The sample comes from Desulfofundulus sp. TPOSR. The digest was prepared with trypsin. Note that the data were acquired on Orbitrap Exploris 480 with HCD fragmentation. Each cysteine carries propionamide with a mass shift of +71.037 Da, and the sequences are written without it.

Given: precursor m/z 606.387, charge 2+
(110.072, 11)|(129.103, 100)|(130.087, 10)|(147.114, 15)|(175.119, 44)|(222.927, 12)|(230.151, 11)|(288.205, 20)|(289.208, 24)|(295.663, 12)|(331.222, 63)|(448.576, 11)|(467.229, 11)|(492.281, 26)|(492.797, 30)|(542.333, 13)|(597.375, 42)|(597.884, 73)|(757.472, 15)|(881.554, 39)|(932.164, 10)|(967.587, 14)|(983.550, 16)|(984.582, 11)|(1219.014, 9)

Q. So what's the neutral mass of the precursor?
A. 1210.759 Da, found by subtracting 1.00728 from the m/z and multiplying the difference by 2.

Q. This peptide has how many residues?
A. Its length is 11 residues.

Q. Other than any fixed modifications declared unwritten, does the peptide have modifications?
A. No, there is none to report.

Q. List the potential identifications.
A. KVGAVIVVDRR (99%)

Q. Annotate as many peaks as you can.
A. 331.222 y2 | 175.119 y1 | 597.375 precursor-18^2 | 881.554 b9 | 492.797 y9^2 | 757.472 y6 | 967.587 y9-17 | 542.333 y10^2 | 984.582 y9